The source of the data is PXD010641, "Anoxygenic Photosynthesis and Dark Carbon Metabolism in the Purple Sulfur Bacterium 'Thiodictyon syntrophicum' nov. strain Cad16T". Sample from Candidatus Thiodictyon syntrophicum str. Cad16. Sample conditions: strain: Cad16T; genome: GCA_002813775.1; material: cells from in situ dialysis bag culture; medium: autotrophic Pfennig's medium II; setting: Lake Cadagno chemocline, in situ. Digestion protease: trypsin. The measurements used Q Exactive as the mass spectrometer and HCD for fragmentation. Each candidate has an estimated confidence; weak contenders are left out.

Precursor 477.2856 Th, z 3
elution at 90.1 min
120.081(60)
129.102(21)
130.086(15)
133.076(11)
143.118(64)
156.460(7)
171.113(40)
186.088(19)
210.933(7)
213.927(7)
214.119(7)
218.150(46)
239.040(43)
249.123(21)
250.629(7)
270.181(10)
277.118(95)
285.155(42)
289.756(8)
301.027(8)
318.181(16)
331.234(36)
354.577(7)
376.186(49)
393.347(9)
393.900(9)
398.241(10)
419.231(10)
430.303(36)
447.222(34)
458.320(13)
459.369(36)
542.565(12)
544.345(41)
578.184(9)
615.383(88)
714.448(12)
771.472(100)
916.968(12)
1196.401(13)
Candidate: AVFEVLGVANVLAK - 0.99
Modified residues: none
Calculated monoisotopic mass: 1428.8341 Da
Mass error: +0.6 ppm
Intensity explained: 80%
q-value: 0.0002
Taxon: Candidatus Thiodictyon
Precursor neutral mass: 1428.835 Da
Stretches of unproven order: A1-V2, V5-L6, A13-K14
Fragment ions:
* 771.472 = y8
* 277.118 = internal-FE
* 615.383 = y6
* 143.118 = a2
* 120.081 = imm(F)
* 376.186 = internal-VFE
* 218.150 = y2
* 285.155 = internal-VAN
* 544.345 = y5
* 171.113 = b2
* 331.234 = y3
* 430.303 = y4
* 447.222 = b4
* 129.102 = y1-H2O
* 249.123 = internal-FE-CO
* 186.088 = internal-AN
* 318.181 = b3
* 130.086 = y1-NH3
* 714.448 = y7
* 270.181 = internal-VLG
* 419.231 = a4
* 398.241 = internal-ANVL
* 214.119 = internal-NV